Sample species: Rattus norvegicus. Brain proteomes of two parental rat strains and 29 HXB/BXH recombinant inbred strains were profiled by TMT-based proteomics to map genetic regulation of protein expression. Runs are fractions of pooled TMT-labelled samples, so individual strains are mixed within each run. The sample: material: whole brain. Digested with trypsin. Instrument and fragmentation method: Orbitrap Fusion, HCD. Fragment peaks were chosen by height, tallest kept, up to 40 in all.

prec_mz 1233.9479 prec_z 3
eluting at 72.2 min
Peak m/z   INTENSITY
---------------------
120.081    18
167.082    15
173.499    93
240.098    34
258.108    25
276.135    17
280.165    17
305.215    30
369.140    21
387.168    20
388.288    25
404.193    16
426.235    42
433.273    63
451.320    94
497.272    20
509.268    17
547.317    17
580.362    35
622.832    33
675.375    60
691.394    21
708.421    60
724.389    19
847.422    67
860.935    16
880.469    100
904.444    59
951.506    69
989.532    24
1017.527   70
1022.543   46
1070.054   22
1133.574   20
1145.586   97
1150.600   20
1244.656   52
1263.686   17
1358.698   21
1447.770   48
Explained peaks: 451.320 is y1 +K(tmtpro), 580.362 is y2 +E, 708.421 is y3 +Q, 880.469 is y5 +GD, 951.506 is y6 +A, 1022.543 is y7 +A, 1150.600 is y8 +Q, 1263.686 is y9 +L, 1447.770 is y11 +PS, 724.389 is y11^2+, 433.273 is b1 +(tmtpro)-Q, 547.317 is b3 +GG, 675.375 is b4 +Q, 847.422 is b6 +GD, 904.444 is b7 +G, 1017.527 is b8 +I, 1145.586 is b9 +Q, 1244.656 is b10 +V, 1358.698 is b11 +N, 691.394 is y3-NH3, 1133.574 is y8-NH3, 989.532 is a8, 240.098 is internal-QE-H2O, 258.108 is internal-QE, 276.135 is internal-QF, 404.193 is internal-QFQ, 426.235 is internal-PSLQ, 497.272 is internal-PSLQA, 120.081 is F immonium, 305.215 is cleaved tag
Top candidate: (tmtpro)-QGGQGDGIQVNSQFQQEFPSLQAAGDQEK(tmtpro)
Estimated probability: 90%
Lower-ranked matches: none in contention
Modified residues: a TMTpro tag on the N-terminus and a TMTpro tag on K29
Chemical formula: C146[13C]14H249N41[15N]4O55
Calculated mass: 3698.8422 Da
Error: -5.5 ppm
Explained intensity: 82%
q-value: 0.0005
Observed mass: 3698.822 Da